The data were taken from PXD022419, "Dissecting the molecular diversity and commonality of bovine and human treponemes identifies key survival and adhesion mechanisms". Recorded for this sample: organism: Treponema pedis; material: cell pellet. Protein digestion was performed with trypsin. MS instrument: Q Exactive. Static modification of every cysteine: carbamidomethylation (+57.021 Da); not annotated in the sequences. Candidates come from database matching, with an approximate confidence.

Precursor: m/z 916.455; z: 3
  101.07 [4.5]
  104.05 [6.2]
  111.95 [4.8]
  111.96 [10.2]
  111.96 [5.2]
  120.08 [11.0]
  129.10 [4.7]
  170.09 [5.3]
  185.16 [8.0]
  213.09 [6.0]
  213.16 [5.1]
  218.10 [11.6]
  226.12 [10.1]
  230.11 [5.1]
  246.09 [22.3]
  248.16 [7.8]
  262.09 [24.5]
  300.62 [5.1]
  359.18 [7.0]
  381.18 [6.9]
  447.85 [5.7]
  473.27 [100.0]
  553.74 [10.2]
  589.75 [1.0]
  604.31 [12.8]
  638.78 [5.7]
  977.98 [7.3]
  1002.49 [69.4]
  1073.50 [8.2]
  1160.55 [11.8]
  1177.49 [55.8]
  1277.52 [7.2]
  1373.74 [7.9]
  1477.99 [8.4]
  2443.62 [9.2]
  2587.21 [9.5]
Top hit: NMITGAAQM(ox)DGAVLVVSAPDSVMPQTK - 70%; or NM(ox)ITGAAQMDGAVLVVSAPDSVMPQTK - 20%
The doubt is over which residue is modified.
From protein: Elongation factor Tu (tuf, S5ZR24) | Location: 91-117 | Neutral mass: 2746.343 Da
Assignments for the leading candidate:
101.07 Q immonium
104.05 M immonium
129.10 y1-H2O
185.16 VL-CO internal
213.09 PD internal
213.16 VL internal
218.10 a2
226.12 PQ internal
230.11 QT internal
246.09 b2
248.16 y2
473.27 y4
604.31 y5
1002.49 y9
1160.55 y11
1177.49 b12